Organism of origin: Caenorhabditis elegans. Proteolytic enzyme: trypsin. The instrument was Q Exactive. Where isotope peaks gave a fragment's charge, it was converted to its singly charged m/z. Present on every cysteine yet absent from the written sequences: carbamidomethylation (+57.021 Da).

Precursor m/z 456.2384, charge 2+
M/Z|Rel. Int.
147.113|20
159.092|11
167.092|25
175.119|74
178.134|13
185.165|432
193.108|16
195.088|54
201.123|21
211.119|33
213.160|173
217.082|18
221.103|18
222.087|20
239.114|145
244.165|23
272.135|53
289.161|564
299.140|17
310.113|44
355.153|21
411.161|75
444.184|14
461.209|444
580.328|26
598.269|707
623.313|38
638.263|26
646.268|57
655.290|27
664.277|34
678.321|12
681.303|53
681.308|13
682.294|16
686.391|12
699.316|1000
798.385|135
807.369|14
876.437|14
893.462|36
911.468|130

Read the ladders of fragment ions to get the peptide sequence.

A neutral mass of 910.462 Da follows from the precursor at m/z 456.2384 with charge 2+.

y ladder (C-terminus first), start = water + proton (19.018):
y1 175.119: +156.101 = R
y2 289.161: +114.042 = N
y4 461.209: +172.048 = possibly D + G
y5 598.269: +137.060 = H
y6 699.316: +101.047 = T
y7 798.385: +99.069 = V
From the last y ion to the whole peptide (MH+): 113.08 = L/I

We read the b series from the N-terminus, starting from a proton (1.007):
b2 213.160: +212.153 = possibly L/I + V
b? 623.313: +410.153 = a gap (residues unknown)
Last b -> MH+ - H2O (whole peptide): 270.15 = possibly N + R

Sequence with mass gaps: LVTH(172.048 Da)NR. Each L may be isoleucine.

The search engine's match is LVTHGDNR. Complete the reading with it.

The gap of 172.048 is GD, calculated 172.048.
The peptide's calculated mass is 910.462 Da.

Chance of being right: 0.99
Annotated peaks: y6 at 699.32; y5 at 598.27; y2 at 289.16; y4 at 461.21; a2 at 185.17; b2 at 213.16; internal TH at 239.11; y7 at 798.39; precursor at 911.47; internal THGD at 411.16; y1 at 175.12; internal HG at 195.09; y2-NH3 at 272.14; internal HGD at 310.11; b6 at 623.31; internal TH-CO at 211.12; internal HG-CO at 167.09; internal VT at 201.12; internal TH-H2O at 221.10; y6-NH3 at 682.29; y4-NH3 at 444.18; y6-H2O at 681.31